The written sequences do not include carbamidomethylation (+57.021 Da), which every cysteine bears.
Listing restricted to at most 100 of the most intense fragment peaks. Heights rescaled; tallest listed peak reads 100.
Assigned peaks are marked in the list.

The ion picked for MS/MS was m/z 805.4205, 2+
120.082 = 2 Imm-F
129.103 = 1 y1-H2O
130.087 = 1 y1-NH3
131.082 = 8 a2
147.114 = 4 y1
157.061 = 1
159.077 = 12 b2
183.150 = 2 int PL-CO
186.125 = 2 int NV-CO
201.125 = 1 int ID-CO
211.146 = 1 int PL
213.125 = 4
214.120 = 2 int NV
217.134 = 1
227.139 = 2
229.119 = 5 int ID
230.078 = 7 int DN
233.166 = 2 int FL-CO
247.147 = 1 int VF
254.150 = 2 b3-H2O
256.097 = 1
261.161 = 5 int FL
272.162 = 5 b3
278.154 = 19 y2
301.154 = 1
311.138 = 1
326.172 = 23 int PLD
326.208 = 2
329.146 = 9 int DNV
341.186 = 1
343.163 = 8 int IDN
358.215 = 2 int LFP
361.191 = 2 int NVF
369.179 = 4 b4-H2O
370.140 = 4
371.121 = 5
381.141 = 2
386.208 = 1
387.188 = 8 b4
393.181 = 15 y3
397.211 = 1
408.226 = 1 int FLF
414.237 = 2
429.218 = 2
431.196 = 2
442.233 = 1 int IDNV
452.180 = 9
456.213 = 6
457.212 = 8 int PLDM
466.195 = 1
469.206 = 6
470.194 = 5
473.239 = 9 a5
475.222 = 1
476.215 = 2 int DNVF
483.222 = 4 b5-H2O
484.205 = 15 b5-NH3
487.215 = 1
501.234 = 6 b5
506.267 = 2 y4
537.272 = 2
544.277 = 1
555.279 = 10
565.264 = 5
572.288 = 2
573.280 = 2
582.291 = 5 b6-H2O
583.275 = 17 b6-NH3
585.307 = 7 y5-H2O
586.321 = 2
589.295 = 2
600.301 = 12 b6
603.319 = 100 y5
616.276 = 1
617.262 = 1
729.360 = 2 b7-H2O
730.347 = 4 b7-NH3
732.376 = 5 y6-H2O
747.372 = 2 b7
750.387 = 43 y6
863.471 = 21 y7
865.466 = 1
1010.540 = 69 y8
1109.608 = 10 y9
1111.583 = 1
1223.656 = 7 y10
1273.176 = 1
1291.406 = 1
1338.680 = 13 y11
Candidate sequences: {"SAIDNVFLFPLDMK": "99%"}
Modifications: none | Protein match: Alpha-1,4-N-acetylglucosaminyltransferase (A4GNT, Q9UNA3) | Protein positions: 109-122 | Protein's organism: Homo sapiens | Neutral mass: 1608.826 Da | Order not shown by the fragments: S1-A2

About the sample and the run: Taxon: Homo sapiens. Fragmentation = HCD.